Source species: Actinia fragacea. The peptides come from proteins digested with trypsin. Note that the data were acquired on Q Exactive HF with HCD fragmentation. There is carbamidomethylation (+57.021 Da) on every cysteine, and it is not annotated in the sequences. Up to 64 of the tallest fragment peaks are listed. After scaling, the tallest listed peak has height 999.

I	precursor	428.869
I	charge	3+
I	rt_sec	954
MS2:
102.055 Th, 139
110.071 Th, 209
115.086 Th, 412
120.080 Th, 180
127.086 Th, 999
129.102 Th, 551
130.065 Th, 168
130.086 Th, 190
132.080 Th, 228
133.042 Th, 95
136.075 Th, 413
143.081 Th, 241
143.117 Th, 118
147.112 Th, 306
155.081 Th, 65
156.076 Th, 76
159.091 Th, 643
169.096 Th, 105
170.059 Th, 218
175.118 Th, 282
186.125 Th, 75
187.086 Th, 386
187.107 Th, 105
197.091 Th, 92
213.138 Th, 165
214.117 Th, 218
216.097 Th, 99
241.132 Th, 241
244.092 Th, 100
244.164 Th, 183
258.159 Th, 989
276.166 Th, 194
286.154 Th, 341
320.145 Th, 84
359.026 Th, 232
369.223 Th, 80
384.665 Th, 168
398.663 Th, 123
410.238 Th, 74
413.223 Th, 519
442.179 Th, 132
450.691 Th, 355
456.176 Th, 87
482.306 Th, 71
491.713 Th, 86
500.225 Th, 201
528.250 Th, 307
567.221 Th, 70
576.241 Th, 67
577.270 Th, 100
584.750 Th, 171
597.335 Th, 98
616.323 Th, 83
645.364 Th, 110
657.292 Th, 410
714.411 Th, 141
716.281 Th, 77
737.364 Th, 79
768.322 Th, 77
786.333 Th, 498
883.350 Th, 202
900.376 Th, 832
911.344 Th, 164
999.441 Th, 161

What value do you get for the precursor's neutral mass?
With 1.00728 as the proton mass, (m/z − 1.00728) × 3 = 1283.585 Da.

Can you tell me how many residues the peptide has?
10 amino acid residues.

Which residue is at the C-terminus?
Arginine, R.

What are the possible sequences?
#1 VWVNEEDHTR (99%)

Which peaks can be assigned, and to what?
mz,ion
175.12,y1
276.17,y2
413.22,y3
528.25,y4
657.29,y5
786.33,y6
900.38,y7
450.69,y7^2
999.44,y8
500.23,y8^2
286.15,b2
320.15,y5-H2O^2
768.32,y6-H2O
384.67,y6-H2O^2
883.35,y7-NH3
442.18,y7-NH3^2
491.71,y8-NH3^2
584.75,y9-NH3^2
258.16,a2
214.12,internal-VN
216.10,internal-NE-CO
244.09,internal-NE
102.06,imm(E)
110.07,imm(H)
159.09,imm(W)

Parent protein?
creatine kinase (LOC116295265, A0A6P8I1Y8, Actinia tenebrosa), residues 254 to 263 (shared; other genes: 2).

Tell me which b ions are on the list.
b2.

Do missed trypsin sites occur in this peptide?
Missed sites: 0.